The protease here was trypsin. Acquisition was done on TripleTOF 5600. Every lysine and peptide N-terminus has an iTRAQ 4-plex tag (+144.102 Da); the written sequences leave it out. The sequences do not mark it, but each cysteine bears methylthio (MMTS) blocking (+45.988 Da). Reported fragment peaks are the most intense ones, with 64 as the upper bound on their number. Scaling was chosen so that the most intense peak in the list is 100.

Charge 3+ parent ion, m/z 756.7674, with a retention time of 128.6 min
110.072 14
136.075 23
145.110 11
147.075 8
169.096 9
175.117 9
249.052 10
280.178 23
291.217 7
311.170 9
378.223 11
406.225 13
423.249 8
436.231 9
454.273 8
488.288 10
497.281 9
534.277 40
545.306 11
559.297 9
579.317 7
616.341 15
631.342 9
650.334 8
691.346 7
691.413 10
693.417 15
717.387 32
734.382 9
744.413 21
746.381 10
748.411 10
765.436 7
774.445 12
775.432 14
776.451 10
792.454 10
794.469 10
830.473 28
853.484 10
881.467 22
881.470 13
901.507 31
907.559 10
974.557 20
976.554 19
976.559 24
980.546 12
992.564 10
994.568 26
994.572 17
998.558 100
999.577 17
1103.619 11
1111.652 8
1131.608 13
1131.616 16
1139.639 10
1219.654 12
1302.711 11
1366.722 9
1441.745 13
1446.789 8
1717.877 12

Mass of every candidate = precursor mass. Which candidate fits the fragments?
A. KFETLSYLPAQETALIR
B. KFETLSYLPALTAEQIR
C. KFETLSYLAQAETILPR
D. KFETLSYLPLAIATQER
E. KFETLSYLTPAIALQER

Answer B: KFETLSYLPALTAEQIR. Count the b and y ions that match: 11 for A, 15 for B, 9 for C, 12 for D and 11 for E.

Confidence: 99%
Marked peaks: immonium Y = 136.075; intact tag = 145.110; internal PA = 169.096; y1 = 175.117; b5^2 = 454.273; y4 = 545.306; b7^2 = 579.317; y5 = 616.341; b3 = 693.417; y6 = 717.387; b11^2 = 776.451; b4 = 794.469; y7 = 830.473; b13-H2O^2 = 853.484; y8 = 901.507; b5 = 907.559; b6-H2O = 976.559; y9-H2O = 980.546; b6 = 994.572; y9 = 998.558; y10 = 1111.652; b7-H2O = 1139.639